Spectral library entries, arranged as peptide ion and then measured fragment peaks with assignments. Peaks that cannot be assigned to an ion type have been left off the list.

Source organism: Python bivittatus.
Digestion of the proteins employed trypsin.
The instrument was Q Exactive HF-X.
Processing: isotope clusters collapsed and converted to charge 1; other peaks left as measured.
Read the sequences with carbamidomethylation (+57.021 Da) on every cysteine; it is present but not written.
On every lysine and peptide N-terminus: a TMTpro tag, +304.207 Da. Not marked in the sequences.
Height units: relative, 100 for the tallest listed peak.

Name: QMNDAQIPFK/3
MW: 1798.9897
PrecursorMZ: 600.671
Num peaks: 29
120.081 13 immonium F
159.076 3 internal DA-CO
187.071 3 internal DA
200.103 5 internal AQ
217.134 13 internal PF-CO
230.077 8 internal ND
245.129 3 internal PF
246.090 2 internal MN
305.214 22 intact tag
315.129 2 internal DAQ
361.117 5 internal MND
405.278 2 a(1)
433.273 40 b(1)
451.320 63 y(1)
536.318 2 a(2)
547.288 3 b(2)-NH3
564.314 19 b(2)
598.389 40 y(2)
678.357 14 b(3)
695.442 100 y(3)
776.357 11 b(4)-NH3
793.384 69 b(4)
808.526 3 y(4)
836.425 2 a(5)
864.421 27 b(5)
964.485 9 a(6)
975.458 2 b(6)-NH3
992.480 39 b(6)
1105.562 3 b(7)
Chance of being right: 0.99

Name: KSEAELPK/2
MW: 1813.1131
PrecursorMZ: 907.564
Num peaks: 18
305.214 4 intact tag
451.320 3 y(1)
548.373 30 y(2)
661.457 5 y(3)
709.522 1 a(1)
737.516 8 b(1)
790.500 2 y(4)
824.549 2 b(2)
861.536 3 y(5)
953.591 4 b(3)
1024.629 3 b(4)
1077.612 4 y(7)
1125.676 2 a(5)
1153.671 19 b(5)
1238.759 4 a(6)
1266.754 22 b(6)
1363.808 1 b(7)
1814.119 100 precursor
Chance of being right: 0.99

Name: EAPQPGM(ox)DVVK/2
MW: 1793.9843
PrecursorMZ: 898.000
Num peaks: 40
302.117 3 internal PGM(ox)
305.214 15 intact tag
406.262 11 a(1)
417.144 8 internal PGM(ox)D
434.257 82 b(1)
451.320 75 y(1)
477.299 14 a(2)
505.294 93 b(2)
516.213 5 internal PGM(ox)DV
550.388 35 y(2)
602.347 7 b(3)
615.280 4 internal PGM(ox)DVV
642.253 2 internal PQPGM(ox)D
649.457 31 y(3)
702.411 23 a(4)
730.405 89 b(4)
764.484 15 y(4)
847.523 5 y(5)-CH4SO
884.479 5 b(6)
904.541 5 y(6)-CH4SO
911.524 2 y(5)
967.517 4 b(7)-CH4SO
968.540 3 y(6)
1001.595 100 y(7)-CH4SO
1031.516 2 b(7)
1047.584 2 y(7)-H2O
1065.593 66 y(7)
1082.543 15 b(8)-CH4SO
1129.653 2 y(8)-CH4SO
1146.541 9 b(8)
1176.627 3 y(8)-NH3
1181.610 8 b(9)-CH4SO
1226.707 39 y(9)-CH4SO
1245.611 6 b(9)
1280.680 15 b(10)-CH4SO
1290.704 23 y(9)
1297.743 18 y(10)-CH4SO
1344.678 8 b(10)
1361.741 11 y(10)
1794.990 89 precursor
Chance of being right: 0.99

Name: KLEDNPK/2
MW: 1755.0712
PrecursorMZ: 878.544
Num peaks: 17
305.214 4 intact tag
451.320 4 y(1)
547.839 2 b(4)++
548.373 15 y(2)
662.416 10 y(3)
709.521 1 a(1)
737.517 8 b(1)
777.443 2 y(4)
850.601 3 b(2)
869.538 3 precursor-H2O++
906.486 2 y(5)
979.643 4 b(3)
1019.569 5 y(6)
1094.670 20 b(4)
1180.718 1 a(5)
1208.713 16 b(5)
1756.078 100 precursor
Chance of being right: 0.99